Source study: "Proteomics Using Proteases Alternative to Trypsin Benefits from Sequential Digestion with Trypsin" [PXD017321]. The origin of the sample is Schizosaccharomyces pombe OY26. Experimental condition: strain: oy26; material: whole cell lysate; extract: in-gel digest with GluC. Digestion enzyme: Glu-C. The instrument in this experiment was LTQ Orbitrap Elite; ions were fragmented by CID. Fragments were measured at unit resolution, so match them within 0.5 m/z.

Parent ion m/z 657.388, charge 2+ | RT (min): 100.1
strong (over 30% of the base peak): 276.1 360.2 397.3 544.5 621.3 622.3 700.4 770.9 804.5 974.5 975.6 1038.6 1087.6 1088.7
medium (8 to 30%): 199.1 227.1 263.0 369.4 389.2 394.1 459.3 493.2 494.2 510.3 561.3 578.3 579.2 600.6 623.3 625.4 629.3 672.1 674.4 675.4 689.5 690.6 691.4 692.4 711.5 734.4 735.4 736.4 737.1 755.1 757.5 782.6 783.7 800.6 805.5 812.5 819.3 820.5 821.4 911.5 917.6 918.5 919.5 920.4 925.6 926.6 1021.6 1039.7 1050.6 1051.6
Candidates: {"ILLGLDSNVLKE": "secure"}
PTMs: none
Formula: C59H104N14O19
Explained intensity: 48%
Protein's organism: Schizosaccharomyces pombe
Measured neutral mass: 1312.761 Da
Annotated peaks:
1087.6: y10
974.5: y9
804.5: y7
1038.6: b10
544.5: y10^2
276.1: y2
397.3: b4
1088.7: y10 13C
975.6: y9 13C
925.6: b9
227.1: b2
1039.7: b10 13C
689.5: y6
389.2: y3
917.6: y8
805.5: y7 13C
510.3: b5
459.3: y8^2
1021.6: b10-NH3
926.6: b9 13C
625.4: b6